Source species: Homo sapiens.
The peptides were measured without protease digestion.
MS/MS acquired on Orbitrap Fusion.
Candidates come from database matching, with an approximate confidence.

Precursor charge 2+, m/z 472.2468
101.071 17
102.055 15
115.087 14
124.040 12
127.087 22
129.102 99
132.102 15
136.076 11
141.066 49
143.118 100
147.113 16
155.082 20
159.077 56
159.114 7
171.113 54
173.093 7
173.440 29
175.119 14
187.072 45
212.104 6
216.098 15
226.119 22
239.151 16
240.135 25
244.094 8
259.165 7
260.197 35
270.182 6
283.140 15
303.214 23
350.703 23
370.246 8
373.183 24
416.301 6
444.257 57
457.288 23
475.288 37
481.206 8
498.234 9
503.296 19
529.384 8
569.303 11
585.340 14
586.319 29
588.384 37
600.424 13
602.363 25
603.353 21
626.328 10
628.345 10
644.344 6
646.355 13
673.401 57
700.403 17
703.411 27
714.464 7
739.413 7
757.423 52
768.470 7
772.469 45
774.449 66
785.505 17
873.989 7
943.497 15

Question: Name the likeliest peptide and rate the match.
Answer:
  GEGPQSQKI, probability 99%

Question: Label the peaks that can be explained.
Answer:
* 132.102 = y1
* 260.197 = y2
* 475.288 = y4
* 603.353 = y5
* 700.403 = y6
* 350.703 = y6 2+
* 757.423 = y7
* 187.072 = b2
* 244.094 = b3
* 370.246 = y3-H2O
* 585.340 = y5-H2O
* 586.319 = y5-NH3
* 739.413 = y7-H2O
* 159.077 = a2
* 216.098 = a3
* 283.140 = internal GPQ
* 569.303 = internal PQSQK
* 101.071 = Q immonium
* 102.055 = E immonium

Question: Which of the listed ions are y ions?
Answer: y1, y2, y4, y5, y6 and y7.